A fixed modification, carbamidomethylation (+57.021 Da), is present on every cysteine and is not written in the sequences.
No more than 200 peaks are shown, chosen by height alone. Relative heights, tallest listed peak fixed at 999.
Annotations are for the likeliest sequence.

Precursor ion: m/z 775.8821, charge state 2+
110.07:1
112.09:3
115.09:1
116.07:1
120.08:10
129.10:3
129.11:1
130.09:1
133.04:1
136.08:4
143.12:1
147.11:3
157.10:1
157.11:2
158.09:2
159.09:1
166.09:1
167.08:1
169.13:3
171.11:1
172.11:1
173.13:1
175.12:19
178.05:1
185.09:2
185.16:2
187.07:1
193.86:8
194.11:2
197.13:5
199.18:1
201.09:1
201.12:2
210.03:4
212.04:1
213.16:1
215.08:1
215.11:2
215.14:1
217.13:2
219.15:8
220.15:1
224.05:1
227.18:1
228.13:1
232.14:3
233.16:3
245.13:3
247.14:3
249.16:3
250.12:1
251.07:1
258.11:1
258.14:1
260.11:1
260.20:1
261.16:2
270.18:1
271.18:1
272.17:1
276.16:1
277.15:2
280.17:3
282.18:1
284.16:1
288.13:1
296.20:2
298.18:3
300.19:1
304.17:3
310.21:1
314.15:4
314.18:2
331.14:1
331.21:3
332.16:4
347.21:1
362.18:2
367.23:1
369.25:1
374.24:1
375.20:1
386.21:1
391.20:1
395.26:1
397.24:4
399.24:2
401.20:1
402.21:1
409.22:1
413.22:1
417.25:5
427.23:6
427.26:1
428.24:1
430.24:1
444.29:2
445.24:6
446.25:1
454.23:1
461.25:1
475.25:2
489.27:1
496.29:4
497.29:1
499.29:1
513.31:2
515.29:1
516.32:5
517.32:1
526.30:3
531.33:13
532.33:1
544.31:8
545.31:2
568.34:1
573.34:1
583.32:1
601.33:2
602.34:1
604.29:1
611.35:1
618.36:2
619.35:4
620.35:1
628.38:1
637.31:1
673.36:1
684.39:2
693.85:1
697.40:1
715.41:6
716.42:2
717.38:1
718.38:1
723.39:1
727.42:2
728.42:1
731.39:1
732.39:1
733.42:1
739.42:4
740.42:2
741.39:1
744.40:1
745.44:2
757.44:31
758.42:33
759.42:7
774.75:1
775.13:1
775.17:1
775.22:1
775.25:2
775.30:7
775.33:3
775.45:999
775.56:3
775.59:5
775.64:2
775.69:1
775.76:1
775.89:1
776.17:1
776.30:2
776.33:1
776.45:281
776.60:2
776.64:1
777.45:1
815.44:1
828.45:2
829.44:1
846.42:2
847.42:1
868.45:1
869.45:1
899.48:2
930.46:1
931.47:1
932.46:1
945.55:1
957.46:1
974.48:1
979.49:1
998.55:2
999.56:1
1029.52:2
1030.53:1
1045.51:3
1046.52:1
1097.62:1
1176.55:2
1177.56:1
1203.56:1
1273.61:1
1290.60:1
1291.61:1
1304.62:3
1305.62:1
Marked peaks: {"147.11": "y1", "276.16": "y2", "475.25": "y4", "604.29": "y5", "717.38": "y6", "846.42": "y7", "974.48": "y8", "1045.51": "y9", "1176.55": "y10", "1304.62": "y12", "247.14": "b2", "304.17": "b3", "375.20": "b4", "129.10": "y1-18", "130.09": "y1-17", "258.14": "y2-18", "386.21": "y3-18", "957.46": "y8-17", "219.15": "a2", "347.21": "a4", "120.08": "immonium F", "220.15": "a2 M+1", "847.42": "y7 M+1", "1046.52": "y9 M+1", "1177.56": "y10 M+1", "1305.62": "y12 M+1"}
Ranked matches:
* FVGAMAQELEAQEK (90%)
Calculated mass: 1549.7446 Da
Error: +3.2 ppm
Explained intensity: 3%
Apparently also in the isolation window: FISSWDAAGGNALNK [z=2] - b2 261.16, y3 374.24, y7 673.36, y8 744.40, y9 815.44, y10 930.46, y13 1290.60

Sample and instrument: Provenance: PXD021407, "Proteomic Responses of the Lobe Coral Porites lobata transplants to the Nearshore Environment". The sample material stems from Porites lobata. The sample: material: coral fragment; extract: host S9 post-mitochondrial protein fraction, tryptic digest. Proteolysis: trypsin. The measurements used Q Exactive as the mass spectrometer and HCD for fragmentation.